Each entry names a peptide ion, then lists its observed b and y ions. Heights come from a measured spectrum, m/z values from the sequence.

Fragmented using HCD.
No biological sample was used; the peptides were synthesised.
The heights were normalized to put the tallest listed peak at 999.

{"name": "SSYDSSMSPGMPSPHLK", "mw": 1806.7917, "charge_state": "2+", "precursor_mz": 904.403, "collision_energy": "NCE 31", "peakList": [[147.113, 39, "y1"], [175.071, 67, "b2"], [260.197, 33, "y2"], [338.135, 12, "b3"], [397.256, 19, "y3"], [453.162, 113, "b4"], [482.258, 39, "y9 2+"], [494.309, 251, "y4"], [540.194, 61, "b5"], [581.341, 35, "y5"], [627.226, 41, "b6"], [678.393, 503, "y6"], [758.266, 20, "b7"], [809.434, 43, "y7"], [845.298, 37, "b8"], [866.455, 101, "y8"], [963.508, 999, "y9"], [999.372, 13, "b10"], [1050.540, 429, "y10"], [1130.413, 22, "b11"], [1181.581, 173, "y11"], [1268.613, 155, "y12"], [1355.645, 91, "y13"], [1470.672, 44, "y14"], [1633.735, 14, "y15"]]}

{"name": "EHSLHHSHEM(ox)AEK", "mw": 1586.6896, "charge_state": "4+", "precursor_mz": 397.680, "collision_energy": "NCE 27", "peakList": [[147.113, 774, "y1"], [267.109, 242, "b2"], [276.155, 145, "y2"], [328.812, 776, "y8 3+"], [347.193, 555, "y3"], [374.498, 229, "y9 3+"], [414.509, 212, "b10 3+"], [424.184, 249, "y7 2+"], [441.203, 949, "y11 3+"], [481.202, 486, "b12 3+"], [486.890, 243, "y12 3+"], [492.714, 999, "y8 2+"], [494.228, 164, "y4"], [561.243, 395, "y9 2+"], [623.271, 208, "y5"], [847.361, 140, "y7"]]}

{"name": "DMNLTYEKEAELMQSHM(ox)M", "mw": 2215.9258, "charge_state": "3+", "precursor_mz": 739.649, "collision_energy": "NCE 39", "peakList": [[150.058, 316, "y1"], [247.075, 999, "b2"], [261.096, 71, "y4 2+"], [297.094, 549, "y2"], [361.118, 960, "b3"], [434.153, 693, "y3"], [521.185, 446, "y4"], [575.249, 80, "b5"], [649.243, 259, "y5"], [675.796, 69, "y11 2+"], [780.284, 330, "y6"], [893.368, 145, "y7"], [1022.410, 59, "y8"], [1093.448, 70, "y9"], [1124.493, 69, "b9"]]}

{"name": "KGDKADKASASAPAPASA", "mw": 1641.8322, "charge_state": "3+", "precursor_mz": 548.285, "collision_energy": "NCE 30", "peakList": [[177.087, 329, "y2"], [186.124, 5, "b2"], [248.124, 15, "y3"], [301.151, 13, "b3"], [345.177, 181, "y4"], [372.206, 4, "b7 2+"], [407.725, 8, "b8 2+"], [416.214, 3, "y5"], [429.246, 13, "b4"], [451.241, 7, "b9 2+"], [486.759, 17, "b10 2+"], [500.283, 6, "b5"], [513.267, 18, "y6"], [530.275, 15, "b11 2+"], [565.794, 152, "b12 2+"], [614.320, 109, "b13 2+"], [615.310, 38, "b6"], [649.839, 999, "b14 2+"], [698.365, 58, "b15 2+"], [729.365, 4, "y16 2+"], [733.884, 332, "b16 2+"], [742.373, 5, "y9"], [743.405, 6, "b7"], [777.400, 24, "b17 2+"], [814.442, 6, "b8"], [901.474, 5, "b9"], [972.511, 8, "b10"], [1059.543, 5, "b11"], [1130.580, 37, "b12"], [1298.670, 12, "b14"]]}